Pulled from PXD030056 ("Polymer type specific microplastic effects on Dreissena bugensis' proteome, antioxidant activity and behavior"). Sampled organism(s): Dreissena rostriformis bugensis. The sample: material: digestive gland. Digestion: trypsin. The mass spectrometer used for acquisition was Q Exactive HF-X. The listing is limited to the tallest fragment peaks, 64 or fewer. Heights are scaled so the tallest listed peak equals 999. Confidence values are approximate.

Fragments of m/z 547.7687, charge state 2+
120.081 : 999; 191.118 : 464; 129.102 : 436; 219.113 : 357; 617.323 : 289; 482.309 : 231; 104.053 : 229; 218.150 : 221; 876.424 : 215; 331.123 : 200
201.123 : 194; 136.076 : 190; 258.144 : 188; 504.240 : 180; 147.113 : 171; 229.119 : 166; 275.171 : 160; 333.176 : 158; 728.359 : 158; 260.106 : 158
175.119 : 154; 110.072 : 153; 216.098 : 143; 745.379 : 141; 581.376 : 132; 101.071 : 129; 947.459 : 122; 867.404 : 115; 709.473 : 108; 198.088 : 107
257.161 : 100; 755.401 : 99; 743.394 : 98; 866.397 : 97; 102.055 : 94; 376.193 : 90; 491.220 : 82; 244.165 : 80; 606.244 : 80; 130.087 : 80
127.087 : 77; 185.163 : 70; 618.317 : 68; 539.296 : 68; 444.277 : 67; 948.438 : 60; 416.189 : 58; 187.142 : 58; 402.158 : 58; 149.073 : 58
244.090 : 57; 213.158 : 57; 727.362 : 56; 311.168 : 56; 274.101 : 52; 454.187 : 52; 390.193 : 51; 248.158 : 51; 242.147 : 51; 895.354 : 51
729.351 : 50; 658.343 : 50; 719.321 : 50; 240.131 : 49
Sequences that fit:
* FAMQLNDQK, confident
Modified residues: none; Monoisotopic mass: 1093.5226 Da; Mass error: +0.2 ppm; Intensity explained: 55%; Bonds covered: 8 of 8; Neutral mass: 1093.523 Da; Residues whose order the peaks leave open: none
Matched peaks:
* 101.071 = Q immonium
* 104.053 = M immonium
* 120.081 = F immonium
* 129.102 = y1-H2O
* 130.087 = y1-NH3
* 147.113 = y1
* 191.118 = a2
* 216.098 = int DQ-CO
* 219.113 = b2
* 242.147 = int QL
* 244.090 = int DQ
* 257.161 = y2-H2O
* 258.144 = y2-NH3
* 260.106 = int MQ
* 275.171 = y2
* 390.193 = y3
* 504.240 = y4
* 617.323 = y5
* 728.359 = y6-NH3
* 745.379 = y6
* 876.424 = y7
* 947.459 = y8